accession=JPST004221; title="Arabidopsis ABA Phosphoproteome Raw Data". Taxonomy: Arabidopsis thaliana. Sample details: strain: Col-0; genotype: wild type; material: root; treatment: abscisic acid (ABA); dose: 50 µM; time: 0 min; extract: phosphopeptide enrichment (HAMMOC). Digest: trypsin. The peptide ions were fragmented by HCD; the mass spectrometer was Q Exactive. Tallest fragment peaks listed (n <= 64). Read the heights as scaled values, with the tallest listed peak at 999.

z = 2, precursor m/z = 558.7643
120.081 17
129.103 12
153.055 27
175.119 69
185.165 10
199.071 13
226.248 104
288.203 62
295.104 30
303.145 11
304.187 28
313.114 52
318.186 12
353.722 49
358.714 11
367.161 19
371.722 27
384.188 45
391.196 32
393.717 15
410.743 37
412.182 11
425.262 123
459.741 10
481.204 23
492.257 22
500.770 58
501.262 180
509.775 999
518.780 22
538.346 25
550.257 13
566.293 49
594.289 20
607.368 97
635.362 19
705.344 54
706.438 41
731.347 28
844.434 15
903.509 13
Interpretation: (-17.03)-QSNVS(+79.97)LHLR
Confidence: 99%
Modifications: cyclisation to pyroglutamate on the N-terminus and phosphorylation on S5 | Theoretical neutral mass: 1115.5125 Da | Precursor mass error: +1.4 ppm | Intensity explained: 73% | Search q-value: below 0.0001 | Observed mass: 1115.514 Da | Residues the ladder does not order: Q1-S2
What each peak is: 509.775 parent-H3PO4++ | 425.262 y3 | 607.368 y5-H3PO4 | 175.119 y1 | 288.203 y2 | 705.344 y5 | 313.114 b3 | 353.722 y6-H3PO4++ | 384.188 a4 | 706.438 y6-H3PO4 | 410.743 y7-H3PO4++ | 295.104 b3-H2O | 731.347 b7-H3PO4 | 304.187 y5-H3PO4++ | 538.346 y4 | 481.204 b5-H3PO4 | 594.289 b6-H3PO4 | 844.434 b8-H3PO4 | 199.071 b2 | 412.182 b4